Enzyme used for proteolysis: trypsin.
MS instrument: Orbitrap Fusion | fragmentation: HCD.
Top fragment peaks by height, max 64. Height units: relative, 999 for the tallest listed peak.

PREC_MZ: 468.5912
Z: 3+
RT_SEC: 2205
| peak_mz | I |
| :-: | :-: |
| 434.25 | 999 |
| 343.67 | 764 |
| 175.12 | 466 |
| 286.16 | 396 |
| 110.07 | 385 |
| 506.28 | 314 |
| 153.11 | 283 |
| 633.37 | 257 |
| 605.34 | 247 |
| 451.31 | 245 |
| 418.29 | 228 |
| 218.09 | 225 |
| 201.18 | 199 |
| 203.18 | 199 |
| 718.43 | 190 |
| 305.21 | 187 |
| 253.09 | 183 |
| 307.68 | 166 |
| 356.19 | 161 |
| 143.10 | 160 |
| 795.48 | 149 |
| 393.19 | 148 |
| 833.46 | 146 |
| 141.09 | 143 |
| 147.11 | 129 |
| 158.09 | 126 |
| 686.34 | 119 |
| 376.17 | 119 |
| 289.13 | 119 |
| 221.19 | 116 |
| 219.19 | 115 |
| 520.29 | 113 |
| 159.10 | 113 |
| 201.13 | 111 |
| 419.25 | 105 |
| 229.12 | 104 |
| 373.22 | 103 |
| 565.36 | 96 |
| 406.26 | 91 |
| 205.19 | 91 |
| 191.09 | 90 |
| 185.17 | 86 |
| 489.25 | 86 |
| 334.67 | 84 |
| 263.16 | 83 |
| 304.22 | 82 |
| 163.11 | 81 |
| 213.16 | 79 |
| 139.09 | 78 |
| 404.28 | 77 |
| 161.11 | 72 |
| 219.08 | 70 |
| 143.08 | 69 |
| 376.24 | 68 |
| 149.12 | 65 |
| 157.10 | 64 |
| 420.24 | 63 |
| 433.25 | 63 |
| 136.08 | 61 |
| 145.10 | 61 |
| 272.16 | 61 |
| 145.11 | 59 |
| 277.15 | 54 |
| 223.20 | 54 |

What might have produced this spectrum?
(itraq8)-EHDLVLSMR
Posterior probability: 0.99

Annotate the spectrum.
- y1, 175.12
- y3, 393.19
- y4, 506.28
- y5, 605.34
- y6, 718.43
- y7, 833.46
- b1, 434.25
- b2++, 286.16
- b3, 686.34
- b3++, 343.67
- y1-NH3, 158.09
- y2-NH3, 289.13
- y3-NH3, 376.17
- y4-NH3, 489.25
- b2-H2O++, 277.15
- b3-H2O++, 334.67
- a1, 406.26
- int. LV-CO, 185.17
- int. LS, 201.13
- int. LV, 213.16
- int. DL, 229.12
- int. HD, 253.09
- imm. H, 110.07

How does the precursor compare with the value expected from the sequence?
The deviation from the calculated m/z of 468.5921 is -2.0 ppm.